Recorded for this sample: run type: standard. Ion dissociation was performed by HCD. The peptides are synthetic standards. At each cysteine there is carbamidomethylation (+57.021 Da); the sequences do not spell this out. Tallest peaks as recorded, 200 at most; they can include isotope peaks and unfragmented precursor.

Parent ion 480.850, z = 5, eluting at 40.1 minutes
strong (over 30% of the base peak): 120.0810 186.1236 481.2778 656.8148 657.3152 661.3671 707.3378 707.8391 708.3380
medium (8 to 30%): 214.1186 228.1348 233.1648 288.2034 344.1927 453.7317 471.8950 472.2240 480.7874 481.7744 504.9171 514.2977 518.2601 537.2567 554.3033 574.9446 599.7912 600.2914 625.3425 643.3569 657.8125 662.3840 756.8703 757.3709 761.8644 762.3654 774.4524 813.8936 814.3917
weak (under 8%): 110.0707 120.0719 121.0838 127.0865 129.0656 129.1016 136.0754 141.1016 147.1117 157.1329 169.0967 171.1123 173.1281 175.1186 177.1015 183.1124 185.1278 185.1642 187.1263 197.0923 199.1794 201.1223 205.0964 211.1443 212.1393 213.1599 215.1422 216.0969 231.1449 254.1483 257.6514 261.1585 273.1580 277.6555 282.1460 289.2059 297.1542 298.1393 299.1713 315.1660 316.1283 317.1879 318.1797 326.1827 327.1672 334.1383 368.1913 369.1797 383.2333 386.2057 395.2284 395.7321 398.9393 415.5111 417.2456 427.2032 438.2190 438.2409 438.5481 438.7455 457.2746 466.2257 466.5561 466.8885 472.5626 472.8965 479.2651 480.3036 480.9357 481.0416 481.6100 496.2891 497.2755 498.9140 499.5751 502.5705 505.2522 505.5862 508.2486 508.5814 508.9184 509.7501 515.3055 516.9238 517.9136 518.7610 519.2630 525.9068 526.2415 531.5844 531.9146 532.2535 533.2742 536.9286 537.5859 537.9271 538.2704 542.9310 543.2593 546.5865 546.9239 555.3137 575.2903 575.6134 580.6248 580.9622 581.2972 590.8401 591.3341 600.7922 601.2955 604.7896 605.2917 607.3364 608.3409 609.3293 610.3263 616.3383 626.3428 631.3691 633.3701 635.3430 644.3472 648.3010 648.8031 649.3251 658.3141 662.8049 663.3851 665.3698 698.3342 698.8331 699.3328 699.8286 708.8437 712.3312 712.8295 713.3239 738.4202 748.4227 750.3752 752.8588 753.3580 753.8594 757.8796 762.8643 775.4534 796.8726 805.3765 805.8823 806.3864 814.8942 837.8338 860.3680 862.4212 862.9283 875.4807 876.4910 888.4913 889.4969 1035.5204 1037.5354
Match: KSQLGFLNVTNYCHLAHELR
Estimated probability: 99%
Lower-ranked matches: none found
Molecular formula: C106H166N32O30S | Backbone bonds with an ion: 17 of 19 | Stretches of unproven order: K1-Q3
Interpreted peaks: imm(H) = 110.0707; imm(F) = 120.0810; imm(F) M+1 = 121.0838; imm(Y) = 136.0754; int. LA-CO = 157.1329; int. LG = 171.1123; int. VT-CO = 173.1281; y1 = 175.1186; int. GF-CO = 177.1015; int. VT-H2O = 183.1124; int. LA = 185.1278; int. NV-CO = 186.1236; int. NV-CO M+1 = 187.1263; int. VT = 201.1223; int. GF = 205.0964; int. NV = 214.1186; int. SQ = 216.0969; int. LN = 228.1348; int. FL-CO = 233.1648; b5 2+ = 257.6514; int. FL = 261.1585; y4 2+ = 277.6555; y2 = 288.2034; y2 M+1 = 289.2059; int. NVT-H2O = 297.1542; int. QLG = 299.1713; int. NVT = 315.1660; int. LGF = 318.1797; b3-H2O = 326.1827; b3-NH3 = 327.1672; b3 = 344.1927; int. SQLG = 386.2057; y3 = 417.2456; y7 2+ = 438.2409; y7 2+ M+1 = 438.7455; b4 = 457.2746; y11 3+ = 471.8950; b5-H2O = 496.2891; b5-NH3 = 497.2755; y12 3+ = 504.9171; y12 3+ M+1 = 505.2522; y12 3+ M+2 = 505.5862; y8-NH3 2+ = 509.7501; b5 = 514.2977; b5 M+1 = 515.3055; y8 2+ = 518.2601; y8 2+ M+1 = 518.7610; y8 2+ M+2 = 519.2630; y13 3+ = 542.9310; y4 = 554.3033; y14 3+ = 580.6248; y14 3+ M+1 = 580.9622; y14 3+ M+2 = 581.2972; y9 2+ = 599.7912; y9 2+ M+1 = 600.2914; y9 2+ M+2 = 600.7922; y9 2+ M+3 = 601.2955; y5-H2O = 607.3364; y5 = 625.3425; y5 M+1 = 626.3428; a6 = 633.3701; b6-H2O = 643.3569; b6-NH3 = 644.3472; y10-NH3 2+ = 648.3010; y10-NH3 2+ M+1 = 648.8031; y10 2+ = 656.8148; y10 2+ M+1 = 657.3152; y10 2+ M+2 = 657.8125; y10 2+ M+3 = 658.3141; b6 = 661.3671; y11-H2O 2+ = 698.3342; y11 2+ = 707.3378; y11 2+ M+1 = 707.8391; y11 2+ M+2 = 708.3380; y11 2+ M+3 = 708.8437; y6 = 738.4202; y12 2+ = 756.8703; y12 2+ M+1 = 757.3709; y12 2+ M+2 = 757.8796; b7 = 774.4524; b7 M+1 = 775.4534; y13-NH3 2+ = 805.3765; y13-NH3 2+ M+1 = 805.8823; y13-NH3 2+ M+2 = 806.3864; y13 2+ = 813.8936; y13 2+ M+1 = 814.3917; y13 2+ M+2 = 814.8942; y7 = 875.4807; y7 M+1 = 876.4910; b8 = 888.4913; b8 M+1 = 889.4969; y8 = 1035.5204